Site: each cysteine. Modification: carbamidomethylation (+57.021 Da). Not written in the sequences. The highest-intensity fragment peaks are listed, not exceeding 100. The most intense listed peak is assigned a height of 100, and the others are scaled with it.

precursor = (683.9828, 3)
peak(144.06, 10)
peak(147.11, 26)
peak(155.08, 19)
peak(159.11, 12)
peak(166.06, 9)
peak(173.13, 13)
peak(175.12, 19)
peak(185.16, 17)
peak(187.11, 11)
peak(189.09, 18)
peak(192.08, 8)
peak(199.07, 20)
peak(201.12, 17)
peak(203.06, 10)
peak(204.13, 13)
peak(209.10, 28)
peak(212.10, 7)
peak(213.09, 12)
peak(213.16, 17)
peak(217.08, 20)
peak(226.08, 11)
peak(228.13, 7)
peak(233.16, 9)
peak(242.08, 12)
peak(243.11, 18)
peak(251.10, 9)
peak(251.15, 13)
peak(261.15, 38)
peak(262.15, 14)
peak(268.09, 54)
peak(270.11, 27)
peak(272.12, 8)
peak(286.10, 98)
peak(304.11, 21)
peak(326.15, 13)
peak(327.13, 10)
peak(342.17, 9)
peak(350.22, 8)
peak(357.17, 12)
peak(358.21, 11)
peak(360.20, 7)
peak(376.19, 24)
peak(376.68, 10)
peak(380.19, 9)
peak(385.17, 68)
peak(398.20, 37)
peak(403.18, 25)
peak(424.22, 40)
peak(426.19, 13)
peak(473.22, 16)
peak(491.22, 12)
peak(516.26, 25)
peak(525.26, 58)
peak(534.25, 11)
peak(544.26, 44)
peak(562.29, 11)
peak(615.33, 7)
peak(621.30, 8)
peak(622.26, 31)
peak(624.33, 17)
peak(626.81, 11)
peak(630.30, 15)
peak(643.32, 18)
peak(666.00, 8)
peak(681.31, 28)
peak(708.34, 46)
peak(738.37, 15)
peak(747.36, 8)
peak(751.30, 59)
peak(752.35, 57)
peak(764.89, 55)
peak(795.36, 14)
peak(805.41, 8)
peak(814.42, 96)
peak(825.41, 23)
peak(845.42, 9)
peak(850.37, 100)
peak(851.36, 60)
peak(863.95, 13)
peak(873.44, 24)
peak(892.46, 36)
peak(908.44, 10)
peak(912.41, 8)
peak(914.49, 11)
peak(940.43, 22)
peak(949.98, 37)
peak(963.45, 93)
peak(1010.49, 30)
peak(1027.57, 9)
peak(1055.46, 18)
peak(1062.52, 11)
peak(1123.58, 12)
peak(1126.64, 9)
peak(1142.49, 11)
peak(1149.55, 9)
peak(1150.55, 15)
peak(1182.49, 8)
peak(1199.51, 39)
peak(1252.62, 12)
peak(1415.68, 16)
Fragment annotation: 147.11 y1+, 187.11 y2-NH3+, 204.13 y2+, 209.10 b2+, 228.13 internal-AVG, 261.15 y3+, 326.15 internal-PPM, 376.68 b7++, 424.22 y4+, 473.22 internal-PPMF, 525.26 y5+, 534.25 b5+, 544.26 internal-PPMFA, 624.33 y6+, 643.32 internal-PPMFAV, 681.31 b6+, 738.37 y7+, 752.35 b7+, 825.41 y8+, 908.44 b9+, 912.41 y18-H2O++, 940.43 y9+, 1055.46 y10+, 1142.49 y11+, 1199.51 y12+
Best candidate: AHPPMFAVGSDDSNVTYGGK
Confidence: very high, 99%
PTMs: none; Chemical formula: C89H132N24O30S; Precursor mass error: +0.2 ppm; Intensity explained: 26%; Observed mass: 2048.927 Da

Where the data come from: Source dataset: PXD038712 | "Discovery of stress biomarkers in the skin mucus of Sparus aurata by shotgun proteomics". Sample species: Sparus aurata. Protein cleavage by trypsin. MS instrument: Q Exactive.